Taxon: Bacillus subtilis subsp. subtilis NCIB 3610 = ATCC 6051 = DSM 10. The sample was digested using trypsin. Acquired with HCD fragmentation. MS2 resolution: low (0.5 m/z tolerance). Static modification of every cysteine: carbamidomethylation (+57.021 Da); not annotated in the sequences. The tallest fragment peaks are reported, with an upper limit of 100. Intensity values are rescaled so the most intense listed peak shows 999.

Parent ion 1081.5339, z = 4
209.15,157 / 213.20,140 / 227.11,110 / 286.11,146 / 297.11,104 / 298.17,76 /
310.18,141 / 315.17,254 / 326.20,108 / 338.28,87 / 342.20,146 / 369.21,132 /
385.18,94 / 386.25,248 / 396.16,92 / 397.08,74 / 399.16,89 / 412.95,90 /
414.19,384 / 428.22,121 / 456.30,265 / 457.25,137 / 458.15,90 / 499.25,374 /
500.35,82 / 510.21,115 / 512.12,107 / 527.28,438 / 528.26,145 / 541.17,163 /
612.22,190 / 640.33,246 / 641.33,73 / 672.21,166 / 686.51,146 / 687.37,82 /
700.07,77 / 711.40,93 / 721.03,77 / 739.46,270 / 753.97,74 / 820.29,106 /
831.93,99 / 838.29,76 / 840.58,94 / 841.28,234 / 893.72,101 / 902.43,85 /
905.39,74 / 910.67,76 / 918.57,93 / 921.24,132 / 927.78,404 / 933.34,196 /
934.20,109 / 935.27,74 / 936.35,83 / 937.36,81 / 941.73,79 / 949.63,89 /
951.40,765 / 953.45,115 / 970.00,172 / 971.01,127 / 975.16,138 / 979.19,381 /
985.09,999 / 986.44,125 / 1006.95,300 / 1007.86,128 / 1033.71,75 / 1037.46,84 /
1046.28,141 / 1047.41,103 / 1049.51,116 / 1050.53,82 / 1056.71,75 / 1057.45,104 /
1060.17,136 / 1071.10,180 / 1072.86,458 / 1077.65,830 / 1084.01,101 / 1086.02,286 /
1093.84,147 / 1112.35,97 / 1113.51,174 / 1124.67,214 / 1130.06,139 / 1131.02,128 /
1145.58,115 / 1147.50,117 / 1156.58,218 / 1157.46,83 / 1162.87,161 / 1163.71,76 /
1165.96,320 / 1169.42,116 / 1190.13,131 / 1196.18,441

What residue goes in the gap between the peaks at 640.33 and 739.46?
Between the peaks lies a gap of 99.13, matching valine (V), for which the residue mass is 99.07.

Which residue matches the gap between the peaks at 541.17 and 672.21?
Delta = 131.04; match: methionine (M) (residue mass 131.04).

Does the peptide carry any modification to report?
None to report.

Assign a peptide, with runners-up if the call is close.
KGEVIIVVDDEDRENEGDFVALAEHATPEVINFMATHGR (0.99)

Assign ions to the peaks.
y3 (369.21); y5 (541.17); y6 (672.21); y8 (933.34); y10 (1145.58); y16^2+ (905.39); b3 (315.17); b4 (414.19); b5 (527.28); b6 (640.33); b7 (739.46); b9 (953.45); b17^2+ (949.63); b18^2+ (1006.95); b20^2+ (1130.06); b20^3+ (753.97); b21^2+ (1165.96); b25^3+ (927.78); b26^3+ (951.40); b27^3+ (985.09); b3-H2O (297.11); b4-H2O (396.16); b5-NH3 (510.21); a4 (386.25); a5 (499.25); a7 (711.40); b5 iso1 (528.26); b6 iso1 (641.33); y8 iso1 (934.20)

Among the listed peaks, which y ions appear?
y3, y5, y6, y8, y10 and y16.